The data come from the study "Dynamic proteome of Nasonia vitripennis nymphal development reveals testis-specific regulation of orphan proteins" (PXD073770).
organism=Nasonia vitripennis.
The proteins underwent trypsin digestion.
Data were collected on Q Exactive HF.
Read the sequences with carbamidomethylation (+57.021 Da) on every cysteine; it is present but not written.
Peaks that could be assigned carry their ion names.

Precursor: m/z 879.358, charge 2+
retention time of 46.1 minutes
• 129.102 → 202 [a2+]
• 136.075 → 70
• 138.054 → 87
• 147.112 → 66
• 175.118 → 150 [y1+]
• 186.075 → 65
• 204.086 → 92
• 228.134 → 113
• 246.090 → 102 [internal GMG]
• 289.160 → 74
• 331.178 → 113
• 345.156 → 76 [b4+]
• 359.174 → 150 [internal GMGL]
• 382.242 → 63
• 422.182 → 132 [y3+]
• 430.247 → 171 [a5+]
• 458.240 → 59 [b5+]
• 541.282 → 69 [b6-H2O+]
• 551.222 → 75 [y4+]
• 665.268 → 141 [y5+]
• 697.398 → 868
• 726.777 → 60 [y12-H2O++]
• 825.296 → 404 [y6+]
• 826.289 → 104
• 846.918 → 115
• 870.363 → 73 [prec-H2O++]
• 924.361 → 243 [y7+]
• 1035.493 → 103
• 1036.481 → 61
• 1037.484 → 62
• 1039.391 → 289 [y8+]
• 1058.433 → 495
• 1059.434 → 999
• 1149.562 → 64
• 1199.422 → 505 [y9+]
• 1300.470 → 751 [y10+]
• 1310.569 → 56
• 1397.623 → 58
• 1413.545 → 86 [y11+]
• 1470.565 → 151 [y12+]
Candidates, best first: {"VGMGLTCDVCNESCR": "99%"}
Mods: only the fixed ones | Calculated monoisotopic mass: 1756.7001 Da | Explained intensity: 51% | Measured neutral mass: 1756.701 Da